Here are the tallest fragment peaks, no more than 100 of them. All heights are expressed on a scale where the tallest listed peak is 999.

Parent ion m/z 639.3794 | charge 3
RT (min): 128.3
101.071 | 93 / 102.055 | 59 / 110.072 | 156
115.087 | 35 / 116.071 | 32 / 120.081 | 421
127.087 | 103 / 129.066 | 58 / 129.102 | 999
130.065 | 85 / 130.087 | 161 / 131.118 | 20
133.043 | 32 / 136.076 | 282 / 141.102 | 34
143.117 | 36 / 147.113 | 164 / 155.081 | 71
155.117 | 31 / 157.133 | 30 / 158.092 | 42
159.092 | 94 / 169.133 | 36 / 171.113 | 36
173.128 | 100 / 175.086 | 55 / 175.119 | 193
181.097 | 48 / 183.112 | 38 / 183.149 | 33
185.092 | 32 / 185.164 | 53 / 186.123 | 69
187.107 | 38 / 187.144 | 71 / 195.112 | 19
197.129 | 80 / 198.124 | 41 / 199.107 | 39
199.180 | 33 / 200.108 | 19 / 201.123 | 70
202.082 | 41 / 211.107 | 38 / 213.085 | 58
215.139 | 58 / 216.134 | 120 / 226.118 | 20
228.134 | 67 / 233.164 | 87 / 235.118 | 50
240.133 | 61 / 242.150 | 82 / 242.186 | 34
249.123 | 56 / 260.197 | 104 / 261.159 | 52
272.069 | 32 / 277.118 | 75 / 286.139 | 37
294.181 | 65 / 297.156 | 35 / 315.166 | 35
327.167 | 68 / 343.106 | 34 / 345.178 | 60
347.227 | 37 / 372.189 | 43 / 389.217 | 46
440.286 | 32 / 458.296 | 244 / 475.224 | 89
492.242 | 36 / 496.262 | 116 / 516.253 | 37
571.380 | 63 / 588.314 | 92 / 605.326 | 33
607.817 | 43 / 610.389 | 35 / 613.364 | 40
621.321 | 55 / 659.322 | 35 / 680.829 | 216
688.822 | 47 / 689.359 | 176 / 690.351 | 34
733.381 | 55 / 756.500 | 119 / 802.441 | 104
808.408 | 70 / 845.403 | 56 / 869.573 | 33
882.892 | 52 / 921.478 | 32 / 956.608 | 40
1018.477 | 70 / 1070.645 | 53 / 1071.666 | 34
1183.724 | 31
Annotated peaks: 147.11 y1 +K, 260.20 y2 +L, 458.30 y4 +PT, 571.38 y5 +L, 756.50 y7 +GK, 869.57 y8 +L, 956.61 y9 +S, 1070.65 y10 +N, 1183.72 y11 +I, 216.13 b2 +SK, 345.18 b3 +E, 492.24 b4 +F, 605.33 b5 +L, 733.38 b6 +Q, 129.10 y1-18, 130.09 y1-17, 242.19 y2-18, 440.29 y4-18, 198.12 b2-18, 199.11 b2-17, 327.17 b3-18, 475.22 b4-17, 297.16 internal INS-18, 315.17 internal INS, 372.19 internal NSLG, 389.22 internal FLQ, 101.07 imm Q, 102.06 imm E, 120.08 imm F
Proposed peptide: SKEFLQINSLGKLPTLK [99%]
Molecular formula: C88H150N22O25
Calculated mass: 1915.1142 Da
Explained intensity: 43%
Neutral mass: 1915.116 Da
Residues the ladder does not order: S1-K2, G11-K12, P14-T15

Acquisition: Sample species: Homo sapiens. The protein sample was treated with trypsin for digestion. Fragmentation used: HCD.